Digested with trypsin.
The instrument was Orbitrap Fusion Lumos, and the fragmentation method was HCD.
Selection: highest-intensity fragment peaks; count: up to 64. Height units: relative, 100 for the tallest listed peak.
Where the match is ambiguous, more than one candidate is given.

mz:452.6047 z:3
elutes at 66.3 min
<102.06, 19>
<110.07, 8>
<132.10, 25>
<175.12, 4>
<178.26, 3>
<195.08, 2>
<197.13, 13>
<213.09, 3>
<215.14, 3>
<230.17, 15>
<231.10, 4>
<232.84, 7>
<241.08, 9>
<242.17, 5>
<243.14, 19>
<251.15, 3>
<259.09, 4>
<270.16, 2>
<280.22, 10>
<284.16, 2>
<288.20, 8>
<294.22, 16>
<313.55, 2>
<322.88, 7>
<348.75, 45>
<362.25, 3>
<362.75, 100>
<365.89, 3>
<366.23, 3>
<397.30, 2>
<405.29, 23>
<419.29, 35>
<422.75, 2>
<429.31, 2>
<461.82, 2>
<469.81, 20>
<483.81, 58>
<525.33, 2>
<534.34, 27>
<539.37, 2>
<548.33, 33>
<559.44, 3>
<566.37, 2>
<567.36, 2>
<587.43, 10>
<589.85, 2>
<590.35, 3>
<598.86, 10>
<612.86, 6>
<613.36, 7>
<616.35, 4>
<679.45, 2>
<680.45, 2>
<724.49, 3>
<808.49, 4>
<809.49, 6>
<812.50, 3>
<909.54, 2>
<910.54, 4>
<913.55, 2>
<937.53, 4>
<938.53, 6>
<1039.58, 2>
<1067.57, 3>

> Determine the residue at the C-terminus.
It is leucine or isoleucine (L/I).

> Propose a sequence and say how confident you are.
- (+229.16)-K(+229.16)HLEEEL (95%)

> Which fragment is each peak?
ion	m/z
imm(E)	102.06
imm(H)	110.07
y1	132.10
tag ion	230.17
int EE-CO	231.10
int EE-H2O	241.08
y2-H2O	243.14
int HL	251.15
int EE	259.09
b1 2+	294.22
b2 2+	362.75
b3 2+	419.29
b4 2+	483.81
b5 2+	548.33
a1	559.44
b1	587.43
b6 2+	612.86
b6 2+ isotope	613.36
b2	724.49

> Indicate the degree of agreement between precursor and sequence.
+4.5 ppm, based on a calculated m/z of 452.6027.